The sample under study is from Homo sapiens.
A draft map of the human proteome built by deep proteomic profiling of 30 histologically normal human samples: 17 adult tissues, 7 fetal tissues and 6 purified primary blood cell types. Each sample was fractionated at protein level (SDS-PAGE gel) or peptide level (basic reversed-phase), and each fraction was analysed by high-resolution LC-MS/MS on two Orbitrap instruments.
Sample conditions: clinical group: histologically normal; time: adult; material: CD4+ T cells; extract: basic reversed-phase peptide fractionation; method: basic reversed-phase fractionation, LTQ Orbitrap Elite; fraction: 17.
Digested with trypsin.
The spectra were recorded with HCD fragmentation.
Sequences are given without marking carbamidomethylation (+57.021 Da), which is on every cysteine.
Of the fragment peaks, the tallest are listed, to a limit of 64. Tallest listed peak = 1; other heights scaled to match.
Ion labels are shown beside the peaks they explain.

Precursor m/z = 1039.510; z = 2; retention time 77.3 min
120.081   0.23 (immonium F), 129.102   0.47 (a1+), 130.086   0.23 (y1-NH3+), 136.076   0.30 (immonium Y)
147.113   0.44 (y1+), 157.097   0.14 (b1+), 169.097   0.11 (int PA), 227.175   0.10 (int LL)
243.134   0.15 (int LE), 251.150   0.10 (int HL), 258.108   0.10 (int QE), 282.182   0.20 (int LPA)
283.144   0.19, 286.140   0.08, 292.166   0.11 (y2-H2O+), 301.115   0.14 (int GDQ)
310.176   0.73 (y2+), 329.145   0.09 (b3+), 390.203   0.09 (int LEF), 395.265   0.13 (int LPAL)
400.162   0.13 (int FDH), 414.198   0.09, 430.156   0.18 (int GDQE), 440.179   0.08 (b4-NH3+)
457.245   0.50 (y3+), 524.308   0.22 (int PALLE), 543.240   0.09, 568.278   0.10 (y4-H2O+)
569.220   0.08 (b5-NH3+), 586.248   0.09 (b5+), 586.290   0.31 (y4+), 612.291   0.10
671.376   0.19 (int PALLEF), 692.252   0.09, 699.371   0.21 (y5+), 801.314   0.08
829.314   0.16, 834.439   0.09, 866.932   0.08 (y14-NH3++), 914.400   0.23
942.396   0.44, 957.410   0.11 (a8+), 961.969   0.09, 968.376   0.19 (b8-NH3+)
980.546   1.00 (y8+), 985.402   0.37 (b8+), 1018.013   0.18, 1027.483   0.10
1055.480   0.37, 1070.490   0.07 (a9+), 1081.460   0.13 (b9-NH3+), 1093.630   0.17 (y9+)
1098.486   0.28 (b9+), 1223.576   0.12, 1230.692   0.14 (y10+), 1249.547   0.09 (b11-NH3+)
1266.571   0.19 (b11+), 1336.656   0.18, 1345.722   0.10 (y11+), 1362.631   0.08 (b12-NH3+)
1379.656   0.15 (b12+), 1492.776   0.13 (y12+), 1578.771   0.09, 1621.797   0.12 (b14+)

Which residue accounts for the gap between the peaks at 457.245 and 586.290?
Peak-to-peak difference 129.045; matches glutamate (E), residue mass 129.043.

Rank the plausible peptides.
[Carbamyl]-IGDQEFDHLPALLEFYK, probability 90%

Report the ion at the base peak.
The m/z 980.546 peak is y8+, meaning the last 8 residues (PALLEFYK), charge 1+.

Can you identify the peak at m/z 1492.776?
It is y12+ at m/z 1492.776: the last 12 residues (FDHLPALLEFYK), charge 1+.

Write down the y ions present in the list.
y1, y2, y3, y4, y5, y8, y9, y10, y11 and y12.